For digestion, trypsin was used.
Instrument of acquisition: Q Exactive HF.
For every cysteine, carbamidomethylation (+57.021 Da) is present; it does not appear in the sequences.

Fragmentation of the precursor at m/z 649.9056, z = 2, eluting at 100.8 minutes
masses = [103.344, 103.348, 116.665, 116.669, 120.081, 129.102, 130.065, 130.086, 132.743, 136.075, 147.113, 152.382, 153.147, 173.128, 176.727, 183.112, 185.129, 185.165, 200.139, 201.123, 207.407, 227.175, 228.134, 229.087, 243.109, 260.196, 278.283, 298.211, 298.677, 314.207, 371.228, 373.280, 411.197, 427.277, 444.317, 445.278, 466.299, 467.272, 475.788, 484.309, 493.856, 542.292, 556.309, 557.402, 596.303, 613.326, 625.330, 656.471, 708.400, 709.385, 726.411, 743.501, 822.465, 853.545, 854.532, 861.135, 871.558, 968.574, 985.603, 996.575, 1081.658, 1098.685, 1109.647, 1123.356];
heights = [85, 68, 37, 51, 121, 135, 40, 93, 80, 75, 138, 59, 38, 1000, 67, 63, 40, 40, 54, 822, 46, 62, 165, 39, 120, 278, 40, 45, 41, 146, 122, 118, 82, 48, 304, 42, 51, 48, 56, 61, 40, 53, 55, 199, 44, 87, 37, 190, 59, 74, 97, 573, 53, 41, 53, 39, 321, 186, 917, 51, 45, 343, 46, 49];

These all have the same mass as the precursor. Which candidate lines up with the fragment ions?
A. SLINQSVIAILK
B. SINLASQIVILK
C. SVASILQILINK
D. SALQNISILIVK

Pick A, SLINQSVIAILK. Count the b and y ions that match: 13 for A, 6 for B, 1 for C and 1 for D.

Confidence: 0.99
Peak annotations: 173.128 is a2 | 985.603 is y9 | 201.123 is b2 | 743.501 is y7 | 1098.685 is y10 | 871.558 is y8 | 444.317 is y4 | 260.196 is y2 | 557.402 is y5 | 656.471 is y6 | 968.574 is y9-NH3 | 228.134 is int IN | 314.207 is b3 | 147.113 is y1 | 129.102 is y1-H2O | 371.228 is int SVIA | 243.109 is int NQ | 373.280 is y3 | 130.086 is y1-NH3 | 183.112 is b2-H2O | 227.175 is int LI | 556.309 is b5 | 200.139 is int IN-CO | 854.532 is y8-NH3 | 427.277 is y8-H2O++ | 298.211 is int IAI | 1081.658 is y10-NH3 | 853.545 is y8-H2O | 185.129 is int IA | 625.330 is b6-H2O